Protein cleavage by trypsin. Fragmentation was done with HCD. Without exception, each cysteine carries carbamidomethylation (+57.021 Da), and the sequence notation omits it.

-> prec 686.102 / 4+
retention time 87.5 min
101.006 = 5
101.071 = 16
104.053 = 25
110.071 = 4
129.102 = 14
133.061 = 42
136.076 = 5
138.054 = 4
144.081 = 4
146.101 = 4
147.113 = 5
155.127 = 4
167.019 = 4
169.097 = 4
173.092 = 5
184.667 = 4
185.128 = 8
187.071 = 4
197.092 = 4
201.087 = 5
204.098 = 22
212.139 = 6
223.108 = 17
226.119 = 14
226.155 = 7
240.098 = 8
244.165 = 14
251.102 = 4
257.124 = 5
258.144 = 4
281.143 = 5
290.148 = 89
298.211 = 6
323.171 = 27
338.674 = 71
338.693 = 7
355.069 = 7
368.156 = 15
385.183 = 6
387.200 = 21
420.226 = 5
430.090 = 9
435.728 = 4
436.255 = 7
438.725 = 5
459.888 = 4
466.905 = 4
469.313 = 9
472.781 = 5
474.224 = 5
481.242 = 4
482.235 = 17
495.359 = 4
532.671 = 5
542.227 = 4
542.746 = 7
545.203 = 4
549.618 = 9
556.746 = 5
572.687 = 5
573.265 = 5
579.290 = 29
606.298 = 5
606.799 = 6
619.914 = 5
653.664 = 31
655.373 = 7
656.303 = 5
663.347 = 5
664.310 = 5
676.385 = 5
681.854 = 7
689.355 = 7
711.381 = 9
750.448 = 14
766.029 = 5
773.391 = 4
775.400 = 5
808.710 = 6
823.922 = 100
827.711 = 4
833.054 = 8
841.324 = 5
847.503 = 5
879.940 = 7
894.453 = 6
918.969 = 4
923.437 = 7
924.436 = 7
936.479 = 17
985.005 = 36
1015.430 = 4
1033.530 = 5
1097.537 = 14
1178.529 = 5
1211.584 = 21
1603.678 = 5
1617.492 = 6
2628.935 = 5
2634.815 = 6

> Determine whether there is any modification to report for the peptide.
No modifications to list.

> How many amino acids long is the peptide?
Number of residues: 26.

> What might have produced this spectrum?
1. QQQPPPPPPQPPQIPEGSADGEPKPK | 0.99

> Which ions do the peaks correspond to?
y1 147.113; y2 244.165; y4 469.313; y6 655.373; y12 1211.584; y12(2+) 606.298; y15(2+) 775.400; y16(2+) 823.922; y16(3+) 549.618; y18(2+) 936.479; y19(2+) 985.005; y20(2+) 1033.530; y20(3+) 689.355; b2 257.124; b3 385.183; b4 482.235; b5 579.290; b7 773.391; y1-H2O 129.102; y2-H2O 226.155; b2-NH3 240.098; b3-NH3 368.156; a1 101.071; QPP internal 323.171; QPPP internal 420.226; PPQI internal 436.255; y12(2+) 13C 606.799

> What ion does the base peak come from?
At m/z 823.922: y16(2+), corresponding to the last 16 residues (PPQIPEGSADGEPKPK), charge 2+.

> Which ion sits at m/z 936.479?
Peak m/z 936.479 -> y18(2+): the last 18 residues (PQPPQIPEGSADGEPKPK), charge 2+.